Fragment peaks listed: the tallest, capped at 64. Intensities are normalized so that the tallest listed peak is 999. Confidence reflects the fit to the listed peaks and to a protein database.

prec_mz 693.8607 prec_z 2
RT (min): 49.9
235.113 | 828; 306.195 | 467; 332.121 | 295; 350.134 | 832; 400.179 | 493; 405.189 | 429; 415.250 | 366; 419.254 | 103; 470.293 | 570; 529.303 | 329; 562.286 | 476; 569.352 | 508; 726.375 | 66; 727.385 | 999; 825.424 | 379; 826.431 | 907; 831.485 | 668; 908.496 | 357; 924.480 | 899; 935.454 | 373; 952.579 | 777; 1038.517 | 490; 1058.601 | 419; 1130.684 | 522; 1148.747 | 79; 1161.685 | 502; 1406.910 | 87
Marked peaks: y6 (726.375), y7 +V (825.424), b3 +DFS (350.134), b5 +IV (562.286), b3-H2O (332.121)
Proposed peptide: DFSIVVYTLSDK, 0.90
Formula: C64H99N13O21
Theoretical neutral mass: 1385.7078 Da
Mass error: -0.7 ppm
Bonds covered: 3 of 11
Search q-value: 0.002
From protein: Outer membrane receptor proteins, mostly Fe transport (SAMN05444388_103225, A0A1M5KUY8)
Location: 46-57
Protein's organism: Flavobacterium johnsoniae
Order not shown by the fragments: D1-S3, I4-V5, Y7-K12

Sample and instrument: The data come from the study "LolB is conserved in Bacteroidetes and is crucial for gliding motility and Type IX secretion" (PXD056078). Sample organism: Flavobacterium johnsoniae. Protein digestion was performed with trypsin. Which instrument? timsTOF Pro.